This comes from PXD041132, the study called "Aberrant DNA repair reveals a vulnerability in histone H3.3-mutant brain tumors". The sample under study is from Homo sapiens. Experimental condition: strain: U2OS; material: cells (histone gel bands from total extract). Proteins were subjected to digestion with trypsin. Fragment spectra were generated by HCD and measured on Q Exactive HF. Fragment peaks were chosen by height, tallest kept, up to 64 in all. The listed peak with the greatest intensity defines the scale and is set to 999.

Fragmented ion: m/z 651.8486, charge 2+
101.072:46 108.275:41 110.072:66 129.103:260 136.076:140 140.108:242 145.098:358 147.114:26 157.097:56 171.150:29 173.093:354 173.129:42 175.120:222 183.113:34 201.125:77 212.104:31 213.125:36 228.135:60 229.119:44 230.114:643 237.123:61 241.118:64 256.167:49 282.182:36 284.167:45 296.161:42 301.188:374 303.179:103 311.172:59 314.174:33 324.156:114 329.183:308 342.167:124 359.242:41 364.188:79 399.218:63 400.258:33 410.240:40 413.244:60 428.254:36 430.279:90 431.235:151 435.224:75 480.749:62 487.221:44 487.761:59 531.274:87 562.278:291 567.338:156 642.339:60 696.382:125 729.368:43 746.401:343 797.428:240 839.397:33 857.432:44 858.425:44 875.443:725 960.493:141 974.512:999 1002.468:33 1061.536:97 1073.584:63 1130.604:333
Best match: TAGVVEK[+56.0262]MQQR
Reliability: probable
PTMs: propionylation on K7; Monoisotopic mass: 1301.6762 Da; Explained intensity: 72%; Bonds covered: 9 of 10; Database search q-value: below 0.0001; Source protein: Surfeit locus protein 6 (SURF6, O75683); Position in protein: 311-321; Measured neutral mass: 1301.683 Da; Residues whose order the peaks leave open: T1-A2
Fragment annotation: 101.072 [Q immonium], 129.103 [int. GV-28], 145.098 [a2], 157.097 [int. GV], 173.093 [b2], 175.120 [y1], 201.125 [int. VE-28], 212.104 [b3-18], 228.135 [int. AGV], 229.119 [int. VE], 230.114 [b3], 256.167 [int. GVV], 296.161 [int. EK[+56.0262]-18], 301.188 [a4], 303.179 [y2], 311.172 [b4-18], 314.174 [int. EK[+56.0262]], 329.183 [b4], 400.258 [a5], 410.240 [b5-18], 413.244 [int. VEK[+56.0262]], 428.254 [b5], 431.235 [y3], 487.761 [y7(2+)], 562.278 [y4], 729.368 [y5-17], 746.401 [y5], 857.432 [y6-18], 858.425 [y6-17], 875.443 [y6], 974.512 [y7], 1073.584 [y8], 1130.604 [y9]